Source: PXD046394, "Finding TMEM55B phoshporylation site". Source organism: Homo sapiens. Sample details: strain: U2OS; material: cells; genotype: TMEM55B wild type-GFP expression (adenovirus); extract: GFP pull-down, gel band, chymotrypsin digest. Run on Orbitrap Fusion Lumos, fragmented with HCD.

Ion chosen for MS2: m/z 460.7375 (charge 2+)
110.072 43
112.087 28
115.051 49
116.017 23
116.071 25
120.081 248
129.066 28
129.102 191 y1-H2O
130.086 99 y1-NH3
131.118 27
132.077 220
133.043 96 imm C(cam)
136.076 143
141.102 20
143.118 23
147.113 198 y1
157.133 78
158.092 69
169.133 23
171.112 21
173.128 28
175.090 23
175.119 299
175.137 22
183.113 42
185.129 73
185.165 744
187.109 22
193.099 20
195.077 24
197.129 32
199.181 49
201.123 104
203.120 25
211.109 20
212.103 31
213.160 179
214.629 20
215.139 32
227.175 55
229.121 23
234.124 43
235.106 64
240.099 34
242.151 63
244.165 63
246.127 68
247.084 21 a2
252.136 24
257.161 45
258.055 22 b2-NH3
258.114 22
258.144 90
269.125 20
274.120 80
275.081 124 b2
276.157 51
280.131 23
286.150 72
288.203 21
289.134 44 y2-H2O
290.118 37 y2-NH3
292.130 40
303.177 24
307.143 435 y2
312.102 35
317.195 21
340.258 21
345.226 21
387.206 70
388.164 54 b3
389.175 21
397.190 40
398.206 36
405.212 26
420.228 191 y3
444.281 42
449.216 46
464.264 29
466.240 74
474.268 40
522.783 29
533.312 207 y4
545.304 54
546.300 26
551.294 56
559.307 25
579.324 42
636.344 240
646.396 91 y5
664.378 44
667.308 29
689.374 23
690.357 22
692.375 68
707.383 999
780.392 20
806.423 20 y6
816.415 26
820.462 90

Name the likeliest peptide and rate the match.
- NC[Carbamidomethyl]LLIC[Carbamidomethyl]K 0.99

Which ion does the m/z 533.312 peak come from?
The ion y4 accounts for m/z 533.312: the last 4 residues (LICK), charge 1+.

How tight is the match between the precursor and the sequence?
The deviation from the calculated m/z of 460.7382 is -1.6 ppm.